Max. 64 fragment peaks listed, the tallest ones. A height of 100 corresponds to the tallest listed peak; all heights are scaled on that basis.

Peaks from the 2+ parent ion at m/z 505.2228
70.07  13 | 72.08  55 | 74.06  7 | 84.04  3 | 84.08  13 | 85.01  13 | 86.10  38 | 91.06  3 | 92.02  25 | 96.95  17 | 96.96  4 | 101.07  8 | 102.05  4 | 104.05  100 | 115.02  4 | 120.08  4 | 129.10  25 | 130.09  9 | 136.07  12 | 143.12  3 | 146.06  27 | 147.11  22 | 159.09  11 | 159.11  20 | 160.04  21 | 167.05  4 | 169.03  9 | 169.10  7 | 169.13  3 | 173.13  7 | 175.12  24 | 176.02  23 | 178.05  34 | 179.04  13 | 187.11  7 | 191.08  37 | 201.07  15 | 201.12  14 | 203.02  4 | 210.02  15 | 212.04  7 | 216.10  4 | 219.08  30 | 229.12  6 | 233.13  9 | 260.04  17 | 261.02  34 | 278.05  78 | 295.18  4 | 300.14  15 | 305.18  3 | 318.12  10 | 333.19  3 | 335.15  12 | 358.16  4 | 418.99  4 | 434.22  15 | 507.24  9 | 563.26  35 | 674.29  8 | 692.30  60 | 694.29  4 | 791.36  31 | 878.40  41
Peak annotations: 72.08 is immonium V; 84.04 is immonium E-H2O; 102.05 is immonium E; 104.05 is immonium M; 159.11 is int(SV-CO); 169.10 is int(SV-H2O); 175.12 is y1; 187.11 is int(SV); 191.08 is a2; 201.07 is b2-H2O; 219.08 is b2; 300.14 is b3-H2O; 318.12 is y2-NH3; 335.15 is y2; 358.16 is int(VEE); 434.22 is y3; 563.26 is y4; 674.29 is y5-H2O; 692.30 is y5; 791.36 is y6; 878.40 is y7
Putative IDs:
#1 MSVEEVC[+57.0215]R (confident)
Modifications: carbamidomethylation on C7
Molecular formula: C39H68N12O15S2
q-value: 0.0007
Neutral mass: 1008.431 Da
Order taken from the database: none

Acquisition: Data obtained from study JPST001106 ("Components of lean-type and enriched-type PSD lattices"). The sample: organism: Rattus norvegicus. Enzyme: trypsin. Setup: Q Exactive, HCD.